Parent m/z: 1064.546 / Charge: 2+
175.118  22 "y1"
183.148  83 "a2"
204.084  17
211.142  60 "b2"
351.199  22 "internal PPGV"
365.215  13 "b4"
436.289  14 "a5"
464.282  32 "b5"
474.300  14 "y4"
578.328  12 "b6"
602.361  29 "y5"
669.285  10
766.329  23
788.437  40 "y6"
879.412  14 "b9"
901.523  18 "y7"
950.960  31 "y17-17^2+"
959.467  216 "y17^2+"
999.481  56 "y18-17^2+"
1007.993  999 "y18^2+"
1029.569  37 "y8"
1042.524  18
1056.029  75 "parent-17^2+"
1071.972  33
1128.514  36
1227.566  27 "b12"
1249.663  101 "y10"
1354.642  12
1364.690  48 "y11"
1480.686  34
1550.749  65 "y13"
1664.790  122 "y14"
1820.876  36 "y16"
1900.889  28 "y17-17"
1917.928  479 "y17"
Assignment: LPPGVNGEDGYQLWQSLVR - 99%
Chemical formula: C96H146N26O29; Calculated mass: 2127.0749 Da

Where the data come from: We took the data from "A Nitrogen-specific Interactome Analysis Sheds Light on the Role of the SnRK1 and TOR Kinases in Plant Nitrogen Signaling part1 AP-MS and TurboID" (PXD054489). Organism of origin: Arabidopsis thaliana. Sample conditions: strain: PSB-D cell culture; material: cell suspension culture cells. Proteolysis was carried out with trypsin. Recorded on Q Exactive.